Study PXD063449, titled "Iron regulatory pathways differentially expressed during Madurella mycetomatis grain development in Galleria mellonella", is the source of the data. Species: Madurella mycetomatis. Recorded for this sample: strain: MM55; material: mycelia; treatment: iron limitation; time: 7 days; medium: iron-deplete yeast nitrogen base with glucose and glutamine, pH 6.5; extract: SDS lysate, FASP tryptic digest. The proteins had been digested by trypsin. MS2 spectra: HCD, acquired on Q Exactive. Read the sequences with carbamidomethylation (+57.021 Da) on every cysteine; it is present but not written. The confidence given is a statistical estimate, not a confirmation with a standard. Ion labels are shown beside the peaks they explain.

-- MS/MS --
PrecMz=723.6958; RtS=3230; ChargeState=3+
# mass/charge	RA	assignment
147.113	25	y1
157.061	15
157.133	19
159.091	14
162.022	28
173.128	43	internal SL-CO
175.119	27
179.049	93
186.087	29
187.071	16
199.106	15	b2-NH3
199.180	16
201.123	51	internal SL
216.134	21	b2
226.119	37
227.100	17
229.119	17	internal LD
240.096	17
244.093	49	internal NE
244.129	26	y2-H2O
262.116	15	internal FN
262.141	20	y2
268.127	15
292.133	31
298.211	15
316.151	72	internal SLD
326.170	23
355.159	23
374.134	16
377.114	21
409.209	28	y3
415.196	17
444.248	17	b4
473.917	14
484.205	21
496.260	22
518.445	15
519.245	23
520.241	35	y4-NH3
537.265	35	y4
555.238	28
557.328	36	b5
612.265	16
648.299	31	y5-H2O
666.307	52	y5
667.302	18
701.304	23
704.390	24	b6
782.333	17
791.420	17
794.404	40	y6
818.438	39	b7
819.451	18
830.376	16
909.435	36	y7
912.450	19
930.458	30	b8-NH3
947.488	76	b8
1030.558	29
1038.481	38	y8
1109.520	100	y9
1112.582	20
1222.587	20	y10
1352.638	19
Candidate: KSLDLFNEIAEDKEQFDK
Certainty: 0.99
Molecular formula: C96H149N23O34 | Precursor mass error: +0.8 ppm | Intensity explained: 55% | Bond coverage: 15 of 17 | Neutral mass: 2168.066 Da